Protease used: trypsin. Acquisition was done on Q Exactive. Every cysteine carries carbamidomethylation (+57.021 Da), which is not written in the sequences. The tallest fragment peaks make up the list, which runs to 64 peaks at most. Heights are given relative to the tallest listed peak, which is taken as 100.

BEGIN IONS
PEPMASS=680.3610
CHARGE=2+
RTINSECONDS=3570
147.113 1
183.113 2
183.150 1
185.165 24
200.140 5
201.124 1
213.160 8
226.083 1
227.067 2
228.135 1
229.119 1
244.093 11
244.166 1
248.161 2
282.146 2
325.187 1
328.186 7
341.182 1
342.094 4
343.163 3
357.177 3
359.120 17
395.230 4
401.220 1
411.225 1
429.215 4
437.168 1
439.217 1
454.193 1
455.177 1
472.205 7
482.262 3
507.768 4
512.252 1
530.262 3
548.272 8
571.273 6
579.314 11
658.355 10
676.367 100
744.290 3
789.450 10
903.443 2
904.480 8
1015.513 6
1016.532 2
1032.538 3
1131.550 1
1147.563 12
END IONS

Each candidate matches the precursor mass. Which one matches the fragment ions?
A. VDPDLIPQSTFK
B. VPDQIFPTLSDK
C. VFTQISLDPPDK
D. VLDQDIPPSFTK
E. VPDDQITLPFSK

D
Series b and y, matched ions: 3 for A, 1 for B, 5 for C, 13 for D and 1 for E.

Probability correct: 99%
Interpreted peaks:
- y(6), 676.37
- a(2), 185.17
- internal-DQD, 359.12
- y(10), 1147.56
- y(5), 579.31
- internal-DQ, 244.09
- y(6)-H2O, 658.36
- y(7), 789.45
- b(2), 213.16
- y(8), 904.48
- b(3), 328.19
- internal-LDQD, 472.21
- b(5), 571.27
- y(9)-NH3, 1015.51
- y(3), 395.23
- y(9)-H2O 2+, 507.77
- internal-PPSF, 429.22
- internal-LDQ, 357.18
- internal-PPSFT, 530.26
- y(4), 482.26
- y(9), 1032.54
- y(2), 248.16
- internal-PPS, 282.15
- internal-LD, 229.12
- internal-LD-CO, 201.12
- y(1), 147.11
- b(4)-NH3, 439.22